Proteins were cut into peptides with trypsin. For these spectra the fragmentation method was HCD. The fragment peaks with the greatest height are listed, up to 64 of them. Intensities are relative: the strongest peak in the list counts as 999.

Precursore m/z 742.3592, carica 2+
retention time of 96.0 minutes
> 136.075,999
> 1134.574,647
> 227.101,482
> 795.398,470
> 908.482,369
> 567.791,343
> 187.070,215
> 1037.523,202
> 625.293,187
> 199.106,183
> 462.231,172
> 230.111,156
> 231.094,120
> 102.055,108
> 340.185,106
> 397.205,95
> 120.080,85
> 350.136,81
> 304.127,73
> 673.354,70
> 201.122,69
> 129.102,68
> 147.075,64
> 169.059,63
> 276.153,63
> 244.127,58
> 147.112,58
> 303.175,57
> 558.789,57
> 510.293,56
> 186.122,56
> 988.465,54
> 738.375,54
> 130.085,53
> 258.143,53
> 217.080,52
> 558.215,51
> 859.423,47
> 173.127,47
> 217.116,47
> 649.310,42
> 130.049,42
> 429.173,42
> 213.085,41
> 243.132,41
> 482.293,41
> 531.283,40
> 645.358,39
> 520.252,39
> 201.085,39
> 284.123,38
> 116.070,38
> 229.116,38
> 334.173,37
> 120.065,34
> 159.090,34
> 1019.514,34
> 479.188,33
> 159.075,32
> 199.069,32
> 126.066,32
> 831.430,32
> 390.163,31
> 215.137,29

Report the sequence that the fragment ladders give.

The precursor m/z of 742.3592 at charge 2+ translates to a neutral mass of 1482.704 Da.

With water plus a proton (19.018) as the starting point, the y ladder from the C-terminus reads:
y1 147.112: +128.094 = K
y2 276.153: +129.041 = E
y3 462.231: +186.078 = W
y4 625.293: +163.062 = Y
y5 738.375: +113.082 = L/I
y6 795.398: +57.023 = G
y7 908.482: +113.084 = L/I
y8 1037.523: +129.041 = E
y9 1134.574: +97.051 = P
From the final y ion to the full peptide (MH+): 349.14 = a mass that would fit W + Y

The b series goes from the N-terminus, and its starting value is a proton (1.007):
b? 187.070: +186.063 = a mass that would fit W, or A + D, or E + G
b? 350.136: +163.066 = Y

Result: (186.063 Da)YPELGLYWEK, incomplete where a mass is shown. Each L may be isoleucine.

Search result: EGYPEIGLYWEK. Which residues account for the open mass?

186.063 Da is EG, whose residues add up to 186.064.
Whole peptide: calculated 1482.703 Da, measured 1482.704.

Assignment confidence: confident
Fragment assignments:
102.055,a1
129.102,y1-H2O
130.085,y1-NH3
136.075,Imm-Y
147.112,y1
159.075,a2
159.090,Imm-W
169.059,b2-H2O
187.070,b2
199.106,internal-PE-CO
215.137,internal-EI-CO
227.101,internal-PE
243.132,internal-EI
258.143,y2-H2O
276.153,y2
334.173,internal-GLY
340.185,internal-PEI
350.136,b3
390.163,internal-YPE
397.205,internal-PEIG
429.173,b4-H2O
462.231,y3
479.188,internal-YWE
520.252,internal-GLYW
558.215,b5-H2O
558.789,y9-H2O^2
567.791,y9^2
625.293,y4
673.354,internal-PEIGLY
738.375,y5
795.398,y6
908.482,y7
1019.514,y8-H2O
1037.523,y8
1134.574,y9